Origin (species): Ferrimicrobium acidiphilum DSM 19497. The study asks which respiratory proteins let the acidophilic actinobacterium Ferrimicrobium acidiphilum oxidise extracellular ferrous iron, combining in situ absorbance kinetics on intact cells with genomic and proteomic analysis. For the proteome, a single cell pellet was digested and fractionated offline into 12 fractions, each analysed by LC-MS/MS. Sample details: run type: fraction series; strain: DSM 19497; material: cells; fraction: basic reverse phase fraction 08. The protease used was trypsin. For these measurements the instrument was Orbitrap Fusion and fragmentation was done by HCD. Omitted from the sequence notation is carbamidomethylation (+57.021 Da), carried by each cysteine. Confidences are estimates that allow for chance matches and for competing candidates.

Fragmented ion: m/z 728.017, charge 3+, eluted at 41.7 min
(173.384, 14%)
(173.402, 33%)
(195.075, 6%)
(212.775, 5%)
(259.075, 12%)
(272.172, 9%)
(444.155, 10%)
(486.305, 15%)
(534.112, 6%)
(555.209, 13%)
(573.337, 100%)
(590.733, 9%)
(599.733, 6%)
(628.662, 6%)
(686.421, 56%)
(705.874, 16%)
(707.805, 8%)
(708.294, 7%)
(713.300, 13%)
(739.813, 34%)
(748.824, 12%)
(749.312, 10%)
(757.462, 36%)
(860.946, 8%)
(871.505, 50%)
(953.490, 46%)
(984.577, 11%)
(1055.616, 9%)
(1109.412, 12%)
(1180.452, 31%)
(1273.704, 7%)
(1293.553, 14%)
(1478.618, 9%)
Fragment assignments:
| m/z | ion |
|---|---|
| 272.172 | y2 |
| 486.305 | y4 |
| 573.337 | y5 |
| 686.421 | y6 |
| 757.462 | y7 |
| 871.505 | y8 |
| 984.577 | y9 |
| 1055.616 | y10 |
| 1273.704 | y11 |
| 705.874 | y12++ |
| 860.946 | y14++ |
| 953.490 | y16++ |
| 599.733 | b9++ |
| 713.300 | b11++ |
| 748.824 | b12++ |
| 259.075 | b2-H2O |
| 444.155 | b4-H2O |
| 1109.412 | b8-H2O |
| 555.209 | b8-H2O++ |
| 1180.452 | b9-H2O |
| 590.733 | b9-H2O++ |
| 1293.553 | b10-H2O |
| 1478.618 | b12-H2O |
| 739.813 | b12-H2O++ |
What it could be: {"EM[Oxidation]GQYFHW[Dioxidation]ALNALSTLPR": "probable"}
Formula: C98H144N26O29S; Explained intensity: 85%; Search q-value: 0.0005; Protein's organism: Ferrimicrobium acidiphilum; Stretches of unproven order: E1-M2, G3-Q4, Y5-F6, T15-L16, P17-R18